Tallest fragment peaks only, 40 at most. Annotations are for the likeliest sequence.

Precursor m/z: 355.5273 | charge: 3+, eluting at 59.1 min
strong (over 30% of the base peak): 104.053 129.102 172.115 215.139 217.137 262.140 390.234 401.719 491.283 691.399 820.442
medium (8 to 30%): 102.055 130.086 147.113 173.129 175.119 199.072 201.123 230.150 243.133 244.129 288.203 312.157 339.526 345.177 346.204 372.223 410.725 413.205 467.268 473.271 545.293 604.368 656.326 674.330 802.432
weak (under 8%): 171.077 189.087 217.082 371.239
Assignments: 147.113 (y1) | 262.140 (y2) | 390.234 (y3) | 491.283 (y4) | 604.368 (y5) | 691.399 (y6) | 346.204 (y6 2+) | 820.442 (y7) | 410.725 (y7 2+) | 467.268 (y8 2+) | 129.102 (y1-H2O) | 130.086 (y1-NH3) | 244.129 (y2-H2O) | 372.223 (y3-H2O) | 473.271 (y4-H2O) | 802.432 (y7-H2O) | 401.719 (y7-H2O 2+) | 217.137 (a2) | 173.129 (internal SL-CO) | 189.087 (internal ES-CO) | 199.072 (internal ES-H2O) | 201.123 (internal SL) | 215.139 (internal LT) | 217.082 (internal ES) | 230.150 (internal TK) | 243.133 (internal IE) | 345.177 (internal TKD) | 102.055 (imm. E) | 104.053 (imm. M)
Best match: MIESLTKDK
Confidence: secure
Modified residues: none | Matched intensity: 86%

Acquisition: Derived from Homo sapiens. Recorded for this sample: strain: HCC1937; material: cells; extract: HLA class I bound peptides (immunoprecipitation); method: Q Exactive. Which fragmentation method? HCD.